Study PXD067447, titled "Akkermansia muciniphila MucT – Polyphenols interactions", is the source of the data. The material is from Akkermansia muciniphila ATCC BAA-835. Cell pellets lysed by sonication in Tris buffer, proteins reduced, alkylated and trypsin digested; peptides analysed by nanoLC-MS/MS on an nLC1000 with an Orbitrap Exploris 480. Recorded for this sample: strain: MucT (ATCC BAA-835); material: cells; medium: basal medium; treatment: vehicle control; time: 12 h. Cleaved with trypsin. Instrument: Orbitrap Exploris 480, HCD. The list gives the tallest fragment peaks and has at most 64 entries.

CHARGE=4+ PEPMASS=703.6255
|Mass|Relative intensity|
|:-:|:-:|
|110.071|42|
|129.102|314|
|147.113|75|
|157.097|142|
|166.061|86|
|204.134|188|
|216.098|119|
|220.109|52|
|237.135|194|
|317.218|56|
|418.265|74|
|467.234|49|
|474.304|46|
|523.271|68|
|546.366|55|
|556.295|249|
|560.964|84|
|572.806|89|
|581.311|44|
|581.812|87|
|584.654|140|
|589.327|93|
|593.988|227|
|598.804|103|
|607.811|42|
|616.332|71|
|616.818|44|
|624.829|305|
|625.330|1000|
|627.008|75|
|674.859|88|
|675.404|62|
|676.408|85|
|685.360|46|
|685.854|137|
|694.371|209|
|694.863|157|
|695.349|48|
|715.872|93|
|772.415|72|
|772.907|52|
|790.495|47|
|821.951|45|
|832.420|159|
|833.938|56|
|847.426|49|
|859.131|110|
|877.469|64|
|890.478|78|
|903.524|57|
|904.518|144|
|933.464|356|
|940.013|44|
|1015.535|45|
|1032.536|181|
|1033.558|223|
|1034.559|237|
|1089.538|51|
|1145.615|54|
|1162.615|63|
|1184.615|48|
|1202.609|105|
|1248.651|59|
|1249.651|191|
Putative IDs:
1. VHGGALALTHKSLHEDIVTQDDVSIR, strong, 90%
Mods: none; Calculated mass: 2810.4675 Da; Mass error: +1.9 ppm; Explained intensity: 27%; Cleavages seen: 8 of 25; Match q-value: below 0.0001; Protein: Transcriptional regulator, DeoR family (Amuc_0468, B2UNT6); Position in protein: 53-78; Organism: Akkermansia muciniphila
Identified fragments:
110.071 imm H
237.135 b2
467.234 y8++
474.304 y4
556.295 b16+++
589.327 y5
593.988 b17+++
627.008 b18+++
695.349 y12++
832.420 y7
833.938 b16++
859.131 y24+++
890.478 b17++
933.464 y8
940.013 b18++
1032.536 y9
1145.615 y10
Probable co-eluting peptide: GVSQEDIEKTLGK/2 at m/z 702.37, with y1 147.113, b2 157.097, y2 204.134, y3 317.218, y4 418.265, y5 546.366, y6 675.404